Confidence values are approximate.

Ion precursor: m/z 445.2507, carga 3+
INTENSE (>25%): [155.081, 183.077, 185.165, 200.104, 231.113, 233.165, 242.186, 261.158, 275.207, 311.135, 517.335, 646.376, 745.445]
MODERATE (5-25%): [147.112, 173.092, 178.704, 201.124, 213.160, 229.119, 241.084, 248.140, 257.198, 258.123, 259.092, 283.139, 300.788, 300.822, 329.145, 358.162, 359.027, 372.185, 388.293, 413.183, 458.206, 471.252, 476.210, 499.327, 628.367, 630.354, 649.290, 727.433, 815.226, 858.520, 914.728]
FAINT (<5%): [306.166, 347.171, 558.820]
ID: EAQFLVEELKK [very high, 99%]
Modified residues: none
Molecular formula: C61H100N14O19
Precursor error: +1.0 ppm
Matched intensity: 75%
Cleavages seen: 8 of 10
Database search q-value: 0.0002
Measured neutral mass: 1332.730 Da
Residues whose order the peaks leave open: E1-Q3
What each peak is: 646.376 [y5]; 311.135 [b3-H2O]; 745.445 [y6]; 233.165 [internal FL-CO]; 183.077 [b2-H2O]; 185.165 [internal LV-CO]; 517.335 [y4]; 200.104 [internal AQ]; 261.158 [internal FL]; 242.186 [internal LK]; 275.207 [y2]; 147.112 [y1]; 173.092 [a2]; 858.520 [y7]; 229.119 [internal VE]; 358.162 [internal VEE]; 388.293 [y3]; 628.367 [y5-H2O]; 201.124 [internal VE-CO]; 458.206 [b4-H2O]; 499.327 [y4-H2O]; 259.092 [internal EE]; 213.160 [internal LV]; 329.145 [b3]; 476.210 [b4]; 727.433 [y6-H2O]; 257.198 [y2-H2O]; 241.084 [internal EE-H2O]; 347.171 [internal AQF]; 558.820 [y9-NH3(2+)]

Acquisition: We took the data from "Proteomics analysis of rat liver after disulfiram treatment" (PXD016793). Derived from Rattus norvegicus. Sample details: strain: Sprague-Dawley; material: liver; treatment: none (standard diet alone); dose: 0 mg/kg body weight; medium: standard diet; time: 12 weeks. The protease used was trypsin. The peptide ions were fragmented by HCD; the mass spectrometer was Q Exactive.